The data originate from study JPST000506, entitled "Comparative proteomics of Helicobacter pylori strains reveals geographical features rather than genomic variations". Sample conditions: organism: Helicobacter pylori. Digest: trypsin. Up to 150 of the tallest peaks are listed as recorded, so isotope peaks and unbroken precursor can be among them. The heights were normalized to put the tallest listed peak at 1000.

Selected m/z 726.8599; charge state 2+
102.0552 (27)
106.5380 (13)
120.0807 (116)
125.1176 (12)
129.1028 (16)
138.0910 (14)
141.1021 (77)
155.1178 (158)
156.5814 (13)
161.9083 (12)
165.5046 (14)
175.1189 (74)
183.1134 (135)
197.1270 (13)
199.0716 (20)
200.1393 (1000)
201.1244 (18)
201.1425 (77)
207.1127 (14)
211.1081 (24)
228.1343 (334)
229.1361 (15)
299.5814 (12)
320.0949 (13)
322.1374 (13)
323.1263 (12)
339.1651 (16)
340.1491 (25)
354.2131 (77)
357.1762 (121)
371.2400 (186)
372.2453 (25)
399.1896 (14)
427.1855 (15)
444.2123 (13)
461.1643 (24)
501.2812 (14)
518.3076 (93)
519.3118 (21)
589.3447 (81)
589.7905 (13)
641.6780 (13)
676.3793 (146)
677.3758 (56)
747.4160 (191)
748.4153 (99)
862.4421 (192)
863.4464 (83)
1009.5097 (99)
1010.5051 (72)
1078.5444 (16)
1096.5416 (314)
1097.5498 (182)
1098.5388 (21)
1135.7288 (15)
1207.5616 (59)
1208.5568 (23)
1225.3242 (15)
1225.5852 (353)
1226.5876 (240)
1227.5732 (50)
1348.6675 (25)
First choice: NIESFDASAFPVR
P(correct): 99%
Other candidates: none found
Mass error: +0.5 ppm | Precursor neutral mass: 1451.705 Da | Stretches of unproven order: N1-I2, P11-V12
Explained peaks: imm. E 102.0552; imm. F 120.0807; y1 175.1189; internal PV 197.1270; a2 200.1393; a2+i 201.1425; b2-17 211.1081; b2 228.1343; b2+i 229.1361; b3-18 339.1651; b3-17 340.1491; y3-17 354.2131; b3 357.1762; y3 371.2400; y3+i 372.2453; b4-17 427.1855; b4 444.2123; y4-17 501.2812; y4 518.3076; y4+i 519.3118; y5 589.3447; y6 676.3793; y7 747.4160; y7+i 748.4153; y8 862.4421; y8+i 863.4464; y9 1009.5097; y9+i 1010.5051; y10 1096.5416; y10+i 1097.5498; y11 1225.5852; y11+i 1226.5876